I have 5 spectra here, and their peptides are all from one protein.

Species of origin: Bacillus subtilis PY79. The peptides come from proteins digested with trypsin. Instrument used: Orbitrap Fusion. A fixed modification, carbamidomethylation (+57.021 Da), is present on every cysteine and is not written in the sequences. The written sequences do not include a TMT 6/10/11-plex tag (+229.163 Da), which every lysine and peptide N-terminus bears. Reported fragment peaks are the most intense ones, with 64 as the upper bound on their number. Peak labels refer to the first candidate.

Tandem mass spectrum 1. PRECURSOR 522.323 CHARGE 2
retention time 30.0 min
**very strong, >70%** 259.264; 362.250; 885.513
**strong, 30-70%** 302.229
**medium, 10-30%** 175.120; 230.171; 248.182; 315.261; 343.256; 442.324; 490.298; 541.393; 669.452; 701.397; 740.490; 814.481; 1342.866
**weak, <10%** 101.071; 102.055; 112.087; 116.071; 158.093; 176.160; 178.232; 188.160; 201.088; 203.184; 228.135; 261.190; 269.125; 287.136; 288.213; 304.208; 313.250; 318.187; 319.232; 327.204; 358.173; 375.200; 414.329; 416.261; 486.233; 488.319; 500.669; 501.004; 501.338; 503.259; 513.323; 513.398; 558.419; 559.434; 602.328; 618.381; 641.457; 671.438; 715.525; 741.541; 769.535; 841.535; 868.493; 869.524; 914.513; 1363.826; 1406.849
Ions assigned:
mz,ion
175.120,y1
375.200,y3
503.259,y4
602.328,y5
701.397,y6
343.256,b1
442.324,b2
541.393,b3
669.452,b4
740.490,b5
158.093,y1-17
287.136,y2-17
358.173,y3-17
486.233,y4-17
315.261,a1
414.329,a2
513.398,a3
641.457,a4
513.323,precursor-18(2+)
327.204,internal VVQ
101.071,immonium Q
102.055,immonium E
112.087,immonium R-17
230.171,intact tag
Rank 1: IVVQAER, probability 0.99

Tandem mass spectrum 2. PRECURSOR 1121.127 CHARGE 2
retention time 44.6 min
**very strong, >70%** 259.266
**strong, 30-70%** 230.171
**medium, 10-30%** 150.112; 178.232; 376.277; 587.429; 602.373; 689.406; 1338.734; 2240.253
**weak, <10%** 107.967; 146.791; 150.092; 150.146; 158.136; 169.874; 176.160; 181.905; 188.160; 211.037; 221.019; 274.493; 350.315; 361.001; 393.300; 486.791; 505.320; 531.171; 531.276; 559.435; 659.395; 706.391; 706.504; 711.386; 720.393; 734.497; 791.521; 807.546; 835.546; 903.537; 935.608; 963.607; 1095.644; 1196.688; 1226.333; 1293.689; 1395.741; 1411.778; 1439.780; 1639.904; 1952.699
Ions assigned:
mz,ion
376.277,y1
505.320,y2
602.373,y3
689.406,y4
903.537,y6
587.429,b1
734.497,b2
835.546,b3
963.607,b4
1338.734,b7
1439.780,b8
720.393,b8(2+)
1639.904,b10
711.386,b8-18(2+)
559.435,a1
706.504,a2
807.546,a3
935.608,a4
1411.778,a8
230.171,intact tag
Rank 1: KFTQCTNTISPEK, probability 0.99

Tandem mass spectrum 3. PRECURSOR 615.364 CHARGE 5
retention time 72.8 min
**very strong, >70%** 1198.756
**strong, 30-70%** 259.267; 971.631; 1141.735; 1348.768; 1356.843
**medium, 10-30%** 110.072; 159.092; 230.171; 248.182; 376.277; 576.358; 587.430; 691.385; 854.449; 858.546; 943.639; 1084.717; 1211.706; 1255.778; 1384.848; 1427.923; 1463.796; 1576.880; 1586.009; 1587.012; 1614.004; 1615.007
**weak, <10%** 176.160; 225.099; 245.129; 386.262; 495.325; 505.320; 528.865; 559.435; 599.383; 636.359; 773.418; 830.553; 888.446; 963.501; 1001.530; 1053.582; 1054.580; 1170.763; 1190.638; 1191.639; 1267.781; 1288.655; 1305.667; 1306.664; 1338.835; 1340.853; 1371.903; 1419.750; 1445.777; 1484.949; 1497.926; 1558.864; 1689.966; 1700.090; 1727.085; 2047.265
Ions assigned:
mz,ion
376.277,y1
505.320,y2
576.358,y3
691.385,y4
854.449,y5
1211.706,y6
1348.768,y7
587.430,b1
386.262,b3(2+)
858.546,b4
971.631,b5
1084.717,b6
1141.735,b7
1198.756,b8
1384.848,b9
1497.926,b10
1445.777,y8-17
1558.864,y9-17
559.435,a1
830.553,a4
943.639,a5
1170.763,a8
1356.843,a9
495.325,internal HK
636.359,internal KYD
773.418,internal HKYD
110.072,immonium H
159.092,immonium W
230.171,intact tag
Rank 1: KPSSILGGWIINHKYDAEK, probability 0.99

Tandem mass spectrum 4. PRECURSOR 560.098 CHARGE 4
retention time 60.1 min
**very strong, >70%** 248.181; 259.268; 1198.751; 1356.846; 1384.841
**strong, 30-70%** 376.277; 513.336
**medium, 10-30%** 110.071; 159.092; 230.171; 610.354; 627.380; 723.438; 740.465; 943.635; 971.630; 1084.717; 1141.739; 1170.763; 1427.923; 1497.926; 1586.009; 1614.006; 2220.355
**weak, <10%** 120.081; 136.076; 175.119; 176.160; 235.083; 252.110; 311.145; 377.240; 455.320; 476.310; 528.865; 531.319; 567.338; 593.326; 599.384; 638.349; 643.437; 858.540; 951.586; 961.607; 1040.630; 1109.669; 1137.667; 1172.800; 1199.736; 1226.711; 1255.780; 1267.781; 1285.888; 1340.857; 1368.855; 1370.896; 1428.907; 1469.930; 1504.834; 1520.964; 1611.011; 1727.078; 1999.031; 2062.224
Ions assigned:
mz,ion
376.277,y1
513.336,y2
627.380,y3
740.465,y4
858.540,b4
971.630,b5
1084.717,b6
1141.739,b7
1198.751,b8
1384.841,b9
1497.926,b10
1611.011,b11
610.354,y3-17
723.438,y4-17
943.635,a5
1170.763,a8
1356.846,a9
1469.930,a10
252.110,internal NH
110.071,immonium H
159.092,immonium W
230.171,intact tag
Rank 1: KPSSILGGWIINHK, probability 0.99

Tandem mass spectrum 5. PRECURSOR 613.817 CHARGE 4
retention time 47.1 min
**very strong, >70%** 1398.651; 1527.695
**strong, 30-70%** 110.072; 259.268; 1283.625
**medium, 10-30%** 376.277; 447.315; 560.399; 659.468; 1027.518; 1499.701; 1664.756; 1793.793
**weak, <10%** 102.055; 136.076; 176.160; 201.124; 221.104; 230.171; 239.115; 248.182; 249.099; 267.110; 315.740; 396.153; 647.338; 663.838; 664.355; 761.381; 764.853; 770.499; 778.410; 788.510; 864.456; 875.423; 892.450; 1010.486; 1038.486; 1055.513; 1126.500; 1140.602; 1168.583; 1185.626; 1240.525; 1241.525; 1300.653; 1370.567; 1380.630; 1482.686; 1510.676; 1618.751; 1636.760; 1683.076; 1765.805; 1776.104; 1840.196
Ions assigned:
mz,ion
376.277,y1
447.315,y2
560.399,y3
659.468,y4
788.510,y5
778.410,b4
892.450,b5
1055.513,b6
1283.625,b8
1398.651,b9
1527.695,b10
1664.756,b11
1793.793,b12
770.499,y5-18
647.338,b3-17
761.381,b4-17
875.423,b5-17
1038.486,b6-17
1380.630,b9-18
1510.676,b10-17
864.456,a5
1027.518,a6
1499.701,a10
1636.760,a11
1765.805,a12
239.115,internal EH-28
249.099,internal EH-18
267.110,internal EH
396.153,internal EHE
102.055,immonium E
110.072,immonium H
136.076,immonium Y
230.171,intact tag
Rank 1: YRDNNYLDDEHEVIAK, probability 0.99

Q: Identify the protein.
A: Spore coat protein E (cotE, P14016).

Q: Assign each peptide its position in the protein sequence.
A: KFTQCTNTISPEK (18-30), KPSSILGGWIINHK (31-44), KPSSILGGWIINHKYDAEK (31-49), YRDNNYLDDEHEVIAK (91-106), IVVQAER (125-131).

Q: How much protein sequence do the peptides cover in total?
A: Covered residues: 55/181 (30%).